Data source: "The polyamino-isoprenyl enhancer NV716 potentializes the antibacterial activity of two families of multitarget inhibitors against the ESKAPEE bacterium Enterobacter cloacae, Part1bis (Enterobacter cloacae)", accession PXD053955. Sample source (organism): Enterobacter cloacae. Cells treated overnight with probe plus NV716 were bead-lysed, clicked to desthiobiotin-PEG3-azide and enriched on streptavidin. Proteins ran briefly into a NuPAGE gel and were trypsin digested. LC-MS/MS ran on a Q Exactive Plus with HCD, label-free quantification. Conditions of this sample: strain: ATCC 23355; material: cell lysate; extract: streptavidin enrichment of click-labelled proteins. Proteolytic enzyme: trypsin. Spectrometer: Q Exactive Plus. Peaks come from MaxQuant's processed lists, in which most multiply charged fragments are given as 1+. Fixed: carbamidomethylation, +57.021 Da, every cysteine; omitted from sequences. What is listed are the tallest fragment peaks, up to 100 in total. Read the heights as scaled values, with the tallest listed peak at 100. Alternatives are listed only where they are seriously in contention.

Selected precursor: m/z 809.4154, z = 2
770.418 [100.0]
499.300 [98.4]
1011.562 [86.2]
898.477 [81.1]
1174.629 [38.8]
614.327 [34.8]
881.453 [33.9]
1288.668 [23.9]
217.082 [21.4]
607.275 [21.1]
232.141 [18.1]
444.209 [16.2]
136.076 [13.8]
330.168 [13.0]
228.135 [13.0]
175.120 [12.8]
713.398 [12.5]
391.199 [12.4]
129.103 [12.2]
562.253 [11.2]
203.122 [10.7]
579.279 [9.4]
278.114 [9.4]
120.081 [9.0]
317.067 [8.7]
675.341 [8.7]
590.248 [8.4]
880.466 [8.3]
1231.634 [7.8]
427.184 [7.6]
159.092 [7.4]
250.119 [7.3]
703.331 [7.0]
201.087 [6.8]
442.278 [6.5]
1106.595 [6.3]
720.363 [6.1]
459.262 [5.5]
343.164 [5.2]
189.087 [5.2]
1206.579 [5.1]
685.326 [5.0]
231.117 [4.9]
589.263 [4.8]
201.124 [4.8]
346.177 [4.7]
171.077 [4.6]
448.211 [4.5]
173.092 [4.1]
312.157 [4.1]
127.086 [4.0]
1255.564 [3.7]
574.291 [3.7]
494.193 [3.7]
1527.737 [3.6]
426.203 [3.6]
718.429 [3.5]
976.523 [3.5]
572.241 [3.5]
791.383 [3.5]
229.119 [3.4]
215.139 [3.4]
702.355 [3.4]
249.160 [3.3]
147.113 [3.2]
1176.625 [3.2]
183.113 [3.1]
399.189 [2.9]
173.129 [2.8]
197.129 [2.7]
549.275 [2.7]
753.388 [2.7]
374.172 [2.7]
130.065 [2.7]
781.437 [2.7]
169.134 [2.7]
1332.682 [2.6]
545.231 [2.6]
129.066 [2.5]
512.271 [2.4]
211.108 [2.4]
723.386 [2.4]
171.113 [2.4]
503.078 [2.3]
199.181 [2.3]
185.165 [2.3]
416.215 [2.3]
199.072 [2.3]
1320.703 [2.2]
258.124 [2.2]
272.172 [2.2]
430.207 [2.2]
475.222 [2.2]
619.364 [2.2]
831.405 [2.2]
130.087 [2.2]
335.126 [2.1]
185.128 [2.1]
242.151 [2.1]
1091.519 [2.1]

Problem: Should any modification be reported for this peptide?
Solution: Negative.

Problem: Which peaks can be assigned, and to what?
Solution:
175.120 → y1 +R
232.141 → y2 +G
442.278 → y4 +PI
499.300 → y5 +G
614.327 → y6 +D
713.398 → y7 +V
770.418 → y8 +G
898.477 → y9 +Q
1011.562 → y10 +L
1174.629 → y11 +Y
1288.668 → y12 +N
217.082 → b2 +TD
330.168 → b3 +L
444.209 → b4 +N
607.275 → b5 +Y
720.363 → b6 +L
753.388 → y8-NH3
880.466 → y9-H2O
881.453 → y9-NH3
199.072 → b2-H2O
312.157 → b3-H2O
426.203 → b4-H2O
427.184 → b4-NH3
589.263 → b5-H2O
590.248 → b5-NH3
703.331 → b6-NH3
189.087 → a2
416.215 → a4
579.279 → a5
171.113 → internal-IG
201.124 → internal-DL-CO
228.135 → internal-LN
229.119 → internal-DL
242.151 → internal-LQ
250.119 → internal-NY-CO
278.114 → internal-NY
343.164 → internal-DLN
391.199 → internal-LNY
136.076 → imm. Y

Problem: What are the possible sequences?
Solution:
#1 TDLNYLQGVDGPIGR [high]

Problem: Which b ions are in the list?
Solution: b2, b3, b4, b5 and b6.

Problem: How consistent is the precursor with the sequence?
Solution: Calc. m/z 809.4152, error +0.3 ppm.

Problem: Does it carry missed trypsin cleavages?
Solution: Zero.

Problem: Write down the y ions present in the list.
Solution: y1, y2, y4, y5, y6, y7, y8, y9, y10, y11 and y12.